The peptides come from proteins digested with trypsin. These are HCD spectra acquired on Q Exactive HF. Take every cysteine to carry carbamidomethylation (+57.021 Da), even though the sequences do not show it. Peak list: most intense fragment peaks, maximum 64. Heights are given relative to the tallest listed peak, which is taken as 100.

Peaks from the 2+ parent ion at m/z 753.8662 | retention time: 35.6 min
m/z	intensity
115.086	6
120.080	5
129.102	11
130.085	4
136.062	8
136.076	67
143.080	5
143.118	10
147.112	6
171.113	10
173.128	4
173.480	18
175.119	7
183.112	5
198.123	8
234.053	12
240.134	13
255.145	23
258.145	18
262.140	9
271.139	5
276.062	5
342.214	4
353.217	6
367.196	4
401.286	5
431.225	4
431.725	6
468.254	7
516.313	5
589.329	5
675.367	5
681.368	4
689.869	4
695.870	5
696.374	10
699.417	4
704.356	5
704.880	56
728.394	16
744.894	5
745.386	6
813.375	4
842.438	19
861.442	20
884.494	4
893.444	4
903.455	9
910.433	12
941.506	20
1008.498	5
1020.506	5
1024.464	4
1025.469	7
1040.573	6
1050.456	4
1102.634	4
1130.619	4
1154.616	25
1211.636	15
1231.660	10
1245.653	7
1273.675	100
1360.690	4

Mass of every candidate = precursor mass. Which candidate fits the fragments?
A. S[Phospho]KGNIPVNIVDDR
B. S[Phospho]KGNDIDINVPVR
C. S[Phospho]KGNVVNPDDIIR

Selected: C, S[Phospho]KGNVVNPDDIIR.

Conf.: near certain, 99%
Peak assignments: 175.12 = y_1 +R; 401.29 = y_3 +II; 516.31 = y_4 +D; 728.39 = y_6 +PD; 842.44 = y_7 +N; 941.51 = y_8 +V; 1040.57 = y_9 +V; 1154.62 = y_10 +N; 1211.64 = y_11 +G; 198.12 = b_2-H3PO4; 255.15 = b_3-H3PO4; 468.25 = b_5-H3PO4; 681.37 = b_7-H3PO4; 893.44 = b_9-H3PO4; 704.88 = prec-H3PO4++; 271.14 = int GNV